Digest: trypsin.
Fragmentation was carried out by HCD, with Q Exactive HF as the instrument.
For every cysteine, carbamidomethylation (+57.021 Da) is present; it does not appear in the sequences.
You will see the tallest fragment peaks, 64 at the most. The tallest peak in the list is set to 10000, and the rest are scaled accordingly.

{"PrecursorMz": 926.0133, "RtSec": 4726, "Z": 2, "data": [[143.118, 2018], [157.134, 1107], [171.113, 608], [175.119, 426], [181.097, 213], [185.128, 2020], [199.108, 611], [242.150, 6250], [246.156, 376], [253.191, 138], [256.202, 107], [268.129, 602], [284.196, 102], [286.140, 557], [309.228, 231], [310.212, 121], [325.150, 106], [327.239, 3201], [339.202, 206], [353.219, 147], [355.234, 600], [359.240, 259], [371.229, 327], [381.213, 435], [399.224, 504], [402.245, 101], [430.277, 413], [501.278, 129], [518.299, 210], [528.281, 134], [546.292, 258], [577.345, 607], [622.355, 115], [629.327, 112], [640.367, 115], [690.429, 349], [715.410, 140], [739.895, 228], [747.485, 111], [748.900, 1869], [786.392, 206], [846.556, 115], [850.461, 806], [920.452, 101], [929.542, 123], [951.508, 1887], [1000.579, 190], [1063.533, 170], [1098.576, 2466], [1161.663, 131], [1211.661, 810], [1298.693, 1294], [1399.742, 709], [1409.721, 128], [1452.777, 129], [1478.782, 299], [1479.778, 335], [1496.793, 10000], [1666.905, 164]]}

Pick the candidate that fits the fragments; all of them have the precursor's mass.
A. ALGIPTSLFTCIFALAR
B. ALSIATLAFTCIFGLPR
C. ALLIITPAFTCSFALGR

Candidate A: ALGIPTSLFTCIFALAR.

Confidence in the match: high, 99%
What each peak is: y13 (1496.793); b3 (242.150); a4 (327.239); y9 (1098.576); b2 (185.128); int. LG-CO (143.118); y8 (951.508); y13 2+ (748.900); y11 (1298.693); a2 (157.134); y10 (1211.661); y7 (850.461); y12 (1399.742); int. PT (199.108); int. LG (171.113); y5 (577.345); int. PTS-H2O (268.129); b4 (355.234); int. PTS (286.140); int. IPTS (399.224); y1 (175.119); y4 (430.277); y2 (246.156); y6 (690.429); y13-NH3 (1479.778); y13-H2O (1478.782); y3 (359.240); int. PTSLF (546.292); y13-H2O 2+ (739.895); int. PT-H2O (181.097); y15 (1666.905); b7 (640.367); b7-H2O (622.355); int. LGI (284.196)